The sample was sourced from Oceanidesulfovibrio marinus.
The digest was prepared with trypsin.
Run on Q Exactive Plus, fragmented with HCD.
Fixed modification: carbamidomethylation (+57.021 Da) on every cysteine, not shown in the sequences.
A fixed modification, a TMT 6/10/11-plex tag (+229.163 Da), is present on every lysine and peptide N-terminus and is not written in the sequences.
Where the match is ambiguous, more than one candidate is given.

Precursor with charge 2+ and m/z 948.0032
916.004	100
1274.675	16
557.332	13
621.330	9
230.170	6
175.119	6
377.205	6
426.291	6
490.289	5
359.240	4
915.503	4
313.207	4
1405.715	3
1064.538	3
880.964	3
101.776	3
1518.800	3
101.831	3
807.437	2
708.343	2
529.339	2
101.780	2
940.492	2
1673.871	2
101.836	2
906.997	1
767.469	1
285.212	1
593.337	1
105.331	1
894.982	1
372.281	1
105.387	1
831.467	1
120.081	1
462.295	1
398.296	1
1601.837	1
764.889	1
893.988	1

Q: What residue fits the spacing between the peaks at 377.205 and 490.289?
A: The gap amounts to 113.084; the matching residue is leucine or isoleucine (L/I) at residue mass 113.084.

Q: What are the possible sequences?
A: M[+15.9949]LMPIGAETFAEALR, high

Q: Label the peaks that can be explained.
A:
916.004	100 precursor-CH4SO++
1274.675	16 y12+
557.332	13 b3-CH4SO+
621.330	9 b3+
230.170	6 intact tag
175.119	6 y1+
377.205	6 b1+
426.291	6 b2-CH4SO+
490.289	5 b2+
359.240	4 y3+
915.503	4 unassigned
313.207	4 unassigned
1405.715	3 y13+
1064.538	3 y10+
880.964	3 unassigned
101.776	3 unassigned
1518.800	3 y14+
101.831	3 unassigned
807.437	2 y7+
708.343	2 unassigned
529.339	2 unassigned
101.780	2 unassigned
940.492	2 unassigned
1673.871	2 unassigned
101.836	2 unassigned
906.997	1 unassigned
767.469	1 b5-CH4SO+
285.212	1 unassigned
593.337	1 a3+
105.331	1 unassigned
894.982	1 unassigned
372.281	1 unassigned
105.387	1 unassigned
831.467	1 b5+
120.081	1 imm F
462.295	1 a2+
398.296	1 unassigned
1601.837	1 unassigned
764.889	1 unassigned
893.988	1 unassigned

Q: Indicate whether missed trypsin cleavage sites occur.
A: Missed cleavages: none.